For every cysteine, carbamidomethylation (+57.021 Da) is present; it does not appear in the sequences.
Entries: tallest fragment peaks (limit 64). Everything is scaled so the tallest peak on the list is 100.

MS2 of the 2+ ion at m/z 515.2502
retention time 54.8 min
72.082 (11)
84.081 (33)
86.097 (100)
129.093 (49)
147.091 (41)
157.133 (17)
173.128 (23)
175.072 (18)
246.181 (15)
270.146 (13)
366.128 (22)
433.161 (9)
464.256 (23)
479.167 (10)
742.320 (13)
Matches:
  SSIYDSMVK: high, 90%
Chemical formula: C44H72N10O16S | Precursor mass error: +1.0 ppm | Matched intensity: 59% | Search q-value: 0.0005 | From protein: Dihydroxy-acid dehydratase (ilvD, Q04I44) | Species: Streptococcus pneumoniae | Residues the ladder does not order: I3-D5, S6-M7, V8-K9
Matched peaks:
86.10 immonium L/I
84.08 immonium K-NH3
464.26 y4
366.13 internal YDS
175.07 b2
246.18 y2
270.15 b3-H2O
72.08 immonium V

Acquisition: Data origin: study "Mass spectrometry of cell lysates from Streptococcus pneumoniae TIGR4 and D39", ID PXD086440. The study's record names Streptococcus pneumoniae TIGR4 and Streptococcus pneumoniae D39. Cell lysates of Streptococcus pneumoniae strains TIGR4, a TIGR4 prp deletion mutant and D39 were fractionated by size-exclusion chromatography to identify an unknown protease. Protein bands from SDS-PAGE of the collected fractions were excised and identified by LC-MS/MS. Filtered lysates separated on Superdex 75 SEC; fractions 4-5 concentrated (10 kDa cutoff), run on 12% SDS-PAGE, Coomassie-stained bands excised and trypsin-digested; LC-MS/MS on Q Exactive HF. Enzymatic digestion was performed using trypsin. These spectra were measured on Q Exactive HF.